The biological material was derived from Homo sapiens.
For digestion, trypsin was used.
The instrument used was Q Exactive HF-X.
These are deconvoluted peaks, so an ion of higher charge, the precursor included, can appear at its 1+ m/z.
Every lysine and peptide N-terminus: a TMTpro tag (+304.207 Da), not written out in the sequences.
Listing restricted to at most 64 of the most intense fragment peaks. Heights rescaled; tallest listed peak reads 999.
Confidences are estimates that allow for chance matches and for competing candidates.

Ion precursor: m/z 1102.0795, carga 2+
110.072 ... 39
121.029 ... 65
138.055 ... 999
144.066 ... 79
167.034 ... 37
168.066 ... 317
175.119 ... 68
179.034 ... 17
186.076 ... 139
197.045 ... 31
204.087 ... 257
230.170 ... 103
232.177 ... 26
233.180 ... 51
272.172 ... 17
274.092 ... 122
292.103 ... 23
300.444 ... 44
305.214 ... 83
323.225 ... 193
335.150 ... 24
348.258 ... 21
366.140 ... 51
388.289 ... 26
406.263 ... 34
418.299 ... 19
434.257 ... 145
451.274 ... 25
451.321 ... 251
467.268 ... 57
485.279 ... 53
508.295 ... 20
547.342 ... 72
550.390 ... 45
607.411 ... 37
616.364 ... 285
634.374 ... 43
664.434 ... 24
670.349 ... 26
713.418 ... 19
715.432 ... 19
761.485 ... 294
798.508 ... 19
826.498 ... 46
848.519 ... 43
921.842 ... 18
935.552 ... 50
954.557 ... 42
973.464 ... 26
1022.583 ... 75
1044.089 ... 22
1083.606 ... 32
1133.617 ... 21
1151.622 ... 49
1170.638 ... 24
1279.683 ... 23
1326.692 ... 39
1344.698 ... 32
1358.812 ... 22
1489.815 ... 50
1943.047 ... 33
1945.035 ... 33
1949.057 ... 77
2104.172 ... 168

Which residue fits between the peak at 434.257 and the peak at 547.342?
For a gap of 113.085, the match is leucine or isoleucine (L/I), with residue mass 113.084.

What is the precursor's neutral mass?
Multiplying (m/z − 1.00728) by 2 gives a neutral mass of 2202.144 Da.

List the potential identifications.
ELS(ph)PLQESSSPGGVK
How sure: confident, 99%

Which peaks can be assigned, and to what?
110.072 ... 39 ?
121.029 ... 65 ?
138.055 ... 999 ?
144.066 ... 79 ?
167.034 ... 37 ?
168.066 ... 317 ?
175.119 ... 68 ?
179.034 ... 17 ?
186.076 ... 139 ?
197.045 ... 31 ?
204.087 ... 257 ?
230.170 ... 103 ?
232.177 ... 26 ?
233.180 ... 51 ?
272.172 ... 17 ?
274.092 ... 122 ?
292.103 ... 23 ?
300.444 ... 44 ?
305.214 ... 83 intact tag
323.225 ... 193 ?
335.150 ... 24 ?
348.258 ... 21 ?
366.140 ... 51 ?
388.289 ... 26 ?
406.263 ... 34 a1
418.299 ... 19 ?
434.257 ... 145 b1
451.274 ... 25 ?
451.321 ... 251 y1
467.268 ... 57 ?
485.279 ... 53 ?
508.295 ... 20 ?
547.342 ... 72 b2
550.390 ... 45 y2
607.411 ... 37 y3
616.364 ... 285 b3-H3PO4
634.374 ... 43 ?
664.434 ... 24 y4
670.349 ... 26 ?
713.418 ... 19 b4-H3PO4
715.432 ... 19 ?
761.485 ... 294 y5
798.508 ... 19 ?
826.498 ... 46 b5-H3PO4
848.519 ... 43 y6
921.842 ... 18 ?
935.552 ... 50 y7
954.557 ... 42 b6-H3PO4
973.464 ... 26 ?
1022.583 ... 75 y8
1044.089 ... 22 ?
1083.606 ... 32 b7-H3PO4
1133.617 ... 21 y9-H2O
1151.622 ... 49 y9
1170.638 ... 24 b8-H3PO4
1279.683 ... 23 y10
1326.692 ... 39 ?
1344.698 ... 32 b10-H3PO4
1358.812 ... 22 ?
1489.815 ... 50 y12
1943.047 ... 33 ?
1945.035 ... 33 ?
1949.057 ... 77 ?
2104.172 ... 168 ?

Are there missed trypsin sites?
None were missed.

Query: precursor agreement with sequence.
Calculation gives m/z 1102.0788, hence an error of +0.6 ppm.